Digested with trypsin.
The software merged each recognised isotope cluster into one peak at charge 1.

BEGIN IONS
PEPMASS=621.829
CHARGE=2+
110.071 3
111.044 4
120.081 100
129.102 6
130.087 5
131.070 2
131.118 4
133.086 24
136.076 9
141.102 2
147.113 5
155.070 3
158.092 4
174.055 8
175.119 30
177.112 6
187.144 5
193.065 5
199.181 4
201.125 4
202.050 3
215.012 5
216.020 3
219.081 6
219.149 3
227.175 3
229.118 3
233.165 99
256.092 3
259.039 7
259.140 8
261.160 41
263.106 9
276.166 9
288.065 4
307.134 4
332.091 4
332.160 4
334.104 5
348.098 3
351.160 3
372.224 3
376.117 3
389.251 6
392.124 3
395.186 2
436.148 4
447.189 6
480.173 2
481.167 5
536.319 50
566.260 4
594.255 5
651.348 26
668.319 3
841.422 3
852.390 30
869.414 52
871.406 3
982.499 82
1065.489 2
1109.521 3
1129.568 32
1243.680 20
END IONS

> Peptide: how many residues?
The peptide is 9 residues long.

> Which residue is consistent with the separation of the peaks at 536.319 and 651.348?
Subtraction gives 115.029, which matches the residue mass of aspartate (D) (115.027).

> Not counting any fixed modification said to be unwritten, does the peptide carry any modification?
Yes. The peptide carries the following: dioxidation on W4.

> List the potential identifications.
IFIW[Dioxidation]DFLTR - fairly confident

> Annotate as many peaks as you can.
y_1 at 175.119, y_2 at 276.166, y_3 at 389.251, y_4 at 536.319, y_5 at 651.348, y_6 at 869.414, y_7 at 982.499, y_8 at 1129.568, b_2 at 261.160, y_1-NH3 at 158.092, y_2-NH3 at 259.140, y_3-NH3 at 372.224, y_6-NH3 at 852.390, a_2 at 233.165, int(IW[Dioxidation]) at 332.160, int(W[Dioxidation]D) at 334.104, int(IW[Dioxidation]D) at 447.189, int(FIW[Dioxidation]D) at 594.255, F immonium at 120.081

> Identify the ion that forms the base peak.
Peak at m/z 120.081, assigned F immonium: the immonium ion of phenylalanine.

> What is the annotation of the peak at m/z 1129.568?
The ion observed at m/z 1129.568 is y_8. It represents the last 8 residues (FIWDFLTR), charge 1+.

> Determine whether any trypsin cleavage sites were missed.
Zero missed sites.

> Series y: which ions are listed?
y1, y2, y3, y4, y5, y6, y7 and y8.